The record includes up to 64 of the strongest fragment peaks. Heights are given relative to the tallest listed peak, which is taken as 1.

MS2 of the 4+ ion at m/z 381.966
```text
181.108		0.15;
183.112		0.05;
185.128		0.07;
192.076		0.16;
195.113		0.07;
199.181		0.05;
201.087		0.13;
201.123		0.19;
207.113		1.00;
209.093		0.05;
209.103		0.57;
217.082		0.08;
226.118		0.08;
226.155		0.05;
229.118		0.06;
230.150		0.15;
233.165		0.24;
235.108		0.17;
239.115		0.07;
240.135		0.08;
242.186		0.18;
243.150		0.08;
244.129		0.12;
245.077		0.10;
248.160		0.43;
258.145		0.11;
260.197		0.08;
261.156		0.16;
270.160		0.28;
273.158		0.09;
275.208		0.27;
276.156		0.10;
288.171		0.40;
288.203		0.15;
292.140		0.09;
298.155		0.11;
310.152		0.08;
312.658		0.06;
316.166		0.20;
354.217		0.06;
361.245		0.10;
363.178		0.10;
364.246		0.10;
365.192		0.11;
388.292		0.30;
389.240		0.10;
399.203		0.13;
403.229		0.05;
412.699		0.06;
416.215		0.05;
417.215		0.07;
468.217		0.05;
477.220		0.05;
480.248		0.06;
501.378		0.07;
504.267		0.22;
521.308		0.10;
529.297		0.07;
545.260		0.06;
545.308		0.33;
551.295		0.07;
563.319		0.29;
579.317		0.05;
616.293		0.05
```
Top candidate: AHTAKDEAEAILKK
Certainty: 99%
Modified residues: none
Share of listed intensity explained: 21%
Backbone bonds with an ion: 8 of 13
Measured neutral mass: 1523.835 Da
Fragment matches: 181.108 a2, 209.103 b2, 275.208 y2, 292.140 b3-H2O, 310.152 b3, 312.658 b6++, 363.178 b4-H2O, 388.292 y3, 412.699 b8++, 416.215 int TAKD, 468.217 b9-H2O++, 477.220 b9++, 501.378 y4

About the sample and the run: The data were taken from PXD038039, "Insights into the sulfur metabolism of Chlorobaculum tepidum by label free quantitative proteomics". Species sampled: Chlorobaculum tepidum TLS. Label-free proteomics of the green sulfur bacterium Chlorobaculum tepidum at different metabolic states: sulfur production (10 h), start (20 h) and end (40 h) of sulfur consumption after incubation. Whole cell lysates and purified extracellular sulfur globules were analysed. Sample details: material: whole cell lysate; time: 20 hours post incubation. The protease here was trypsin. Ion dissociation was performed by HCD.